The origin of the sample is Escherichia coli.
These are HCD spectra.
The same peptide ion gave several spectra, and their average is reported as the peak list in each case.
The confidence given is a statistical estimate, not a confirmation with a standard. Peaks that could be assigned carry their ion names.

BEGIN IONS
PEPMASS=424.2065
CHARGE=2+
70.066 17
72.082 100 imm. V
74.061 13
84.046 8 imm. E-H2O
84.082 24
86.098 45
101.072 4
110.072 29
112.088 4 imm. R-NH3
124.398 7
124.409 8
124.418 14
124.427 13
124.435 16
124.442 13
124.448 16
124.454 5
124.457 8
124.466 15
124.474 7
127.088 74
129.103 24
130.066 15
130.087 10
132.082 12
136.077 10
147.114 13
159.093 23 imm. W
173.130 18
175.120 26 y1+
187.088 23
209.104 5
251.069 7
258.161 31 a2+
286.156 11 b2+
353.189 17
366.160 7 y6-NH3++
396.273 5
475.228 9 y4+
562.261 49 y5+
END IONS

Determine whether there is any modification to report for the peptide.
No reportable modification.

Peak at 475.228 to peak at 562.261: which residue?
Here the gap is 87.033, a match for serine (S) with its residue mass of 87.032.

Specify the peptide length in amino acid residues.
7 residues in total.

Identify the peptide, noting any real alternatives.
VWSGNER, very strong

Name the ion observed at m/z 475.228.
Identity of m/z 475.228: y4+ - the last 4 residues (GNER), charge 1+.

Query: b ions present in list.
b2.